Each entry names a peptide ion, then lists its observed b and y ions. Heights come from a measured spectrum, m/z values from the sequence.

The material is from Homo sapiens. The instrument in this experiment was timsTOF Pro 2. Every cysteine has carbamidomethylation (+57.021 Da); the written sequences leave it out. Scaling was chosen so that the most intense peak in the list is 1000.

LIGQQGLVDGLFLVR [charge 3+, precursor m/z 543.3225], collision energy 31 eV
387.2714/521 (y3); 412.2554/326 (b4); 534.3398/757 (y4); 540.3140/340 (b5); 597.3355/590 (b6); 647.4239/375 (y5); 704.4454/583 (y6); 710.4196/458 (b7);
809.4880/493 (b8); 819.4723/1000 (y7); 918.5407/479 (y8); 981.5364/826 (b10); 1031.6248/542 (y9); 1088.6462/340 (y10); 1216.7048/396 (y11); 1241.6888/229 (b12)

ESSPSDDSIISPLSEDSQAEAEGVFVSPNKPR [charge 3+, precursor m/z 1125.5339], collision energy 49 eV
522.3035/891 (y9^2); 603.2256/1000 (b6); 650.8541/951 (y12^2); 698.3944/980 (y6); 750.8939/89 (y14^2); 805.2846/564 (b8); 944.5312/594 (y8); 1031.4528/386 (b10);
1172.5745/822 (y22^2); 1229.1165/465 (y23^2); 1229.6637/356 (y11); 1444.2014/802 (y27^2)

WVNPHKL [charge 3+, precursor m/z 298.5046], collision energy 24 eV
260.1969/378 (y2); 286.1550/774 (b2); 317.6584/412 (b5^2); 397.2558/1000 (y3); 400.1979/412 (b3); 494.3085/486 (y4); 608.3515/305 (y5)

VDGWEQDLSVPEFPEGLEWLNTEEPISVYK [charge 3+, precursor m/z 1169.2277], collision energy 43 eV
310.1761/464 (y2); 496.2766/791 (y4); 706.4134/1000 (y6); 715.3046/718 (b6); 835.4560/455 (y7); 860.9432/818 (y14^2); 1002.5016/646 (y17^2); 1030.4476/491 (b9);
1065.5463/500 (y9); 1129.5160/391 (b10); 1189.0835/364 (y20^2); 1292.6732/636 (y11)

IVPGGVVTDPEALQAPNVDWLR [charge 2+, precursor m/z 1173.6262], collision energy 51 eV
474.2823/909 (y3); 523.3239/659 (b6); 589.3093/841 (y4); 622.3923/852 (b7); 688.3777/670 (y5); 723.4399/784 (b8); 838.4669/875 (b9); 899.4734/1000 (y7);
970.5105/500 (y8); 1098.5691/318 (y9); 1135.5994/489 (b12); 1211.6531/852 (y10); 1248.6835/489 (b13); 1447.7792/830 (b15); 1508.7856/216 (y13)

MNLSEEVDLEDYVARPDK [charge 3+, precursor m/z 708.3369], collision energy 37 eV
246.0907/952 (b2); 359.1747/322 (b3); 359.1925/485 (y3); 424.7349/379 (y7^2); 446.2068/375 (b4); 515.2936/313 (y4); 546.7697/546 (y9^2); 575.2494/317 (b5);
586.3307/930 (y5); 603.3117/392 (y10^2); 660.8251/533 (y11^2); 685.3992/436 (y6); 704.2920/379 (b6); 710.3594/132 (y12^2); 774.8807/370 (y13^2); 839.4020/370 (y14^2);
848.4625/573 (y7); 882.9091/1000 (b15^2); 882.9180/885 (y15^2); 918.3873/40 (b8); 931.4355/524 (b16^2); 939.4600/1000 (y16^2); 963.4894/467 (y8); 996.4814/427 (y17^2);
1092.5320/238 (y9); 1205.6161/269 (y10); 1275.5409/220 (b11); 1320.6431/181 (y11); 1548.7540/330 (y13)

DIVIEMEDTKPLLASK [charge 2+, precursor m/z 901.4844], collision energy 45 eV
229.1183/264 (b2); 234.1448/576 (y2); 305.1819/364 (y3); 328.1867/1000 (b3); 418.2660/264 (y4); 441.2708/455 (b4); 531.3501/290 (y5); 570.3134/498 (b5);
628.4028/749 (y6); 701.3538/333 (b6); 756.4978/82 (y7); 830.3964/251 (b7); 857.5455/753 (y8); 945.4234/242 (b8); 972.5724/584 (y9); 1046.4711/199 (b9);
1101.6150/294 (y10); 1232.6555/286 (y11); 1361.6981/320 (y12); 1384.7029/251 (b12); 1474.7821/264 (y13)

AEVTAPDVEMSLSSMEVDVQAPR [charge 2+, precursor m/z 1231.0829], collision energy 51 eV
300.1554/339 (b3); 343.2088/1000 (y3); 401.2031/902 (b4); 471.2674/794 (y4); 472.2402/571 (b5); 570.3358/295 (y5); 684.3199/616 (b7); 685.3628/554 (y6);
783.3883/607 (b8); 784.4312/438 (y7); 913.4738/732 (y8); 1044.5143/259 (y9); 1131.5463/581 (y10); 1218.5784/393 (y11); 1331.6624/812 (y12); 1418.6945/348 (y13);
1678.7775/303 (y15)

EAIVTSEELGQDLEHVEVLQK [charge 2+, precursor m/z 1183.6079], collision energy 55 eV
275.1714/1000 (y2); 314.1711/899 (b3); 388.2554/607 (y3); 413.2395/665 (b4); 487.3239/848 (y4); 514.2872/260 (b5); 616.3665/456 (y5); 715.4349/367 (y6);
730.3618/588 (b7); 852.4938/386 (y7); 859.4044/658 (b8); 972.4884/500 (b9); 981.5364/310 (y8); 1094.6205/443 (y9); 1157.5685/253 (b11); 1209.6473/380 (y10);
1272.5955/310 (b12); 1337.7059/430 (y11); 1394.7274/557 (y12); 1507.8115/285 (y13); 1636.8541/196 (y14)

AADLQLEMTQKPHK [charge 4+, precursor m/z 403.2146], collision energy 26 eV
258.1085/1000 (b3); 371.1925/887 (b4); 381.2245/887 (y3); 499.2511/589 (b5); 509.3195/468 (y4); 612.3351/560 (b6); 615.3134/823 (b11^2); 637.3780/844 (y5);
738.4257/163 (y6); 741.3777/326 (b7); 869.4662/468 (y7)

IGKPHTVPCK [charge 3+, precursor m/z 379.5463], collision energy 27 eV
307.1435/909 (y2); 317.6872/739 (b6^2); 371.1892/1000 (y6^2); 404.1962/595 (y3); 419.7156/562 (y7^2); 503.2646/856 (y4); 512.2739/569 (y9^2); 533.3195/451 (b5);
604.3123/556 (y5); 634.3671/65 (b6); 741.3712/353 (y6); 838.4240/503 (y7)

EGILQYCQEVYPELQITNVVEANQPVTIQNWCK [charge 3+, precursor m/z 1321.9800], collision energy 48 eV
493.2228/205 (y3); 607.2657/794 (y4); 704.3614/464 (b6); 735.3243/1000 (y5); 848.4083/464 (y6); 949.4560/393 (y7); 1000.9966/473 (y17^2); 1057.5386/679 (y18^2);
1145.5771/679 (y9); 1220.5616/80 (b10); 1291.1576/581 (y22^2); 1372.6892/607 (y23^2); 1383.6249/312 (b11); 1458.7158/455 (y12)

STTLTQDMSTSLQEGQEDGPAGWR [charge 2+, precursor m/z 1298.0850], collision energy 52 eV
418.2197/616 (y3); 504.2664/324 (b5); 586.3096/364 (y5); 632.3250/172 (b6); 643.3311/1000 (y6); 747.3519/417 (b7); 758.3580/537 (y7); 878.3924/457 (b8);
887.4006/537 (y8); 965.4244/569 (b9); 1015.4592/470 (y9); 1066.4722/417 (b10); 1201.5232/411 (y11); 1266.5883/258 (b12); 1529.6979/364 (y14); 1630.7456/358 (y15)

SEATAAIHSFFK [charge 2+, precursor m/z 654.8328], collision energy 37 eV
217.0819/382 (b2); 288.1190/500 (b3); 294.1812/559 (y2); 389.1667/247 (b4); 441.2496/473 (y3); 528.2817/850 (y4); 531.2409/376 (b6); 644.3250/204 (b7);
665.3406/704 (y5); 778.4246/419 (y6); 781.3839/296 (b8); 849.4617/704 (y7); 868.4159/339 (b9); 920.4988/1000 (y8); 1015.4843/118 (b10); 1021.5466/742 (y9);
1092.5836/220 (y10); 1162.5527/210 (b11); 1221.6262/468 (y11)